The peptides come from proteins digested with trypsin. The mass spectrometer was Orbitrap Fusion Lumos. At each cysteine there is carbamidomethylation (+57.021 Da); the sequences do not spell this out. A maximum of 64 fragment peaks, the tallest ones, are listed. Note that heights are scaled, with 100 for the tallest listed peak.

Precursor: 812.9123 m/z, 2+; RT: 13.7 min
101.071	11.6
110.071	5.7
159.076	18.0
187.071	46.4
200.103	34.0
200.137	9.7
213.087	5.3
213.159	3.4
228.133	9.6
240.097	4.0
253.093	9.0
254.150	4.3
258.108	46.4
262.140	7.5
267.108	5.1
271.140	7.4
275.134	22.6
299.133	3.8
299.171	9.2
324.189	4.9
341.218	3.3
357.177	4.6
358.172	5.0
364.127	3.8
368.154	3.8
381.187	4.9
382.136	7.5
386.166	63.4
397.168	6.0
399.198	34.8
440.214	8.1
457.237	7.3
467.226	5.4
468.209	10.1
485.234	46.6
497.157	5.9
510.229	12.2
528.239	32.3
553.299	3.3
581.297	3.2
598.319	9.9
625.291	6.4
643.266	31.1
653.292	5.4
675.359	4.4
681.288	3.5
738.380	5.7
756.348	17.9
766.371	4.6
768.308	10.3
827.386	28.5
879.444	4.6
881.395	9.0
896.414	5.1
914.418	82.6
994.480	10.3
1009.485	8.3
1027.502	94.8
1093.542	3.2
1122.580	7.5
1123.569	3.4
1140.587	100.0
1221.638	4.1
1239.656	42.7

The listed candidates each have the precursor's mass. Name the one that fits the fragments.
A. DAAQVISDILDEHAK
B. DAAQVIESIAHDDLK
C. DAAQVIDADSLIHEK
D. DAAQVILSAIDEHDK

Candidate D. Matches among the b and y ions: 8 for A, 8 for B, 8 for C and 15 for D.

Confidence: very strong
Fragment ions: imm Q = 101.071, imm H = 110.071, a2 = 159.076, b2 = 187.071, int AQ = 200.103, int QV-28 = 200.137, int VI = 213.159, int QV = 228.133, b3-18 = 240.097, int HD = 253.093, b3 = 258.108, y2 = 262.140, int EH = 267.108, int AAQ = 271.140, int AQV = 299.171, int QVI = 341.218, a4 = 358.172, int DEH-18 = 364.127, b4-18 = 368.154, y3-18 = 381.187, int DEH = 382.136, b4 = 386.166, y3 = 399.198, a5 = 457.237, b5-18 = 467.226, b5-17 = 468.209, b5 = 485.234, y4-18 = 510.229, y4 = 528.239, b6-17 = 581.297, b6 = 598.319, y5 = 643.266, y12-18^2 = 675.359, y6 = 756.348, y7 = 827.386, y8-18 = 896.414, y8 = 914.418, y9-18 = 1009.485, y9 = 1027.502, y10-18 = 1122.580, y10-17 = 1123.569, y10 = 1140.587, y11-18 = 1221.638, y11 = 1239.656